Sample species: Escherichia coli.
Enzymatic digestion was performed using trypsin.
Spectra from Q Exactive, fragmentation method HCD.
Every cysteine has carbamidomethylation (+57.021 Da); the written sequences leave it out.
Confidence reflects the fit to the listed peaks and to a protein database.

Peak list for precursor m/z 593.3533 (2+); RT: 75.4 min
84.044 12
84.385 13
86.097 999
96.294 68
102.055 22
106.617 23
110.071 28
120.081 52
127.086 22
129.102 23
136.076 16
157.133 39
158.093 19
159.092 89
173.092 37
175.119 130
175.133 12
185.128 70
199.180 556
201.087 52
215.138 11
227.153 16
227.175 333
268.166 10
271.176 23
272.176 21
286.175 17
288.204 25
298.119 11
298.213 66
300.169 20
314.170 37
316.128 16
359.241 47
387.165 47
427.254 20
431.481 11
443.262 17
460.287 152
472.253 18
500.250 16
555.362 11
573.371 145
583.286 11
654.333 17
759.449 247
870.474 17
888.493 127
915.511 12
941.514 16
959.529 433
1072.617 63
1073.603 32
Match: ILAEWLTALR 99%
Formula: C56H92N14O14
Calculated monoisotopic mass: 1184.6917 Da
Mass error: +0.3 ppm
Explained intensity: 92%
Bond coverage: 9 of 9
Protein: Pyridoxine/pyridoxal/pyridoxamine kinase (pdxK, Q8XBL0)
Position in protein: 105-114
Taxon: Escherichia coli
Precursor neutral mass: 1184.692 Da
Peaks accounted for: 86.10 imm. L/I; 199.18 a(2); 959.53 y(8); 227.18 b(2); 759.45 y(6); 460.29 y(4); 573.37 y(5); 175.12 y(1); 888.49 y(7); 159.09 imm. W; 185.13 int LA; 298.21 b(3); 1072.62 y(9); 201.09 int AE; 359.24 y(3); 387.17 int AEW; 157.13 int LA-CO; 314.17 int LAE; 173.09 int TA; 288.20 y(2); 271.18 y(2)-NH3; 102.06 imm. E; 272.18 int WL-CO; 427.25 b(4); 300.17 int WL; 158.09 y(1)-NH3; 472.25 int WLTA; 443.26 y(4)-NH3; 286.18 int LTA; 870.47 y(7)-H2O; 316.13 int EW; 941.51 y(8)-H2O; 500.25 int LAEW; 84.04 imm. E-H2O; 215.14 int LT; 298.12 int EW-H2O; 555.36 y(5)-H2O; 268.17 int LTA-H2O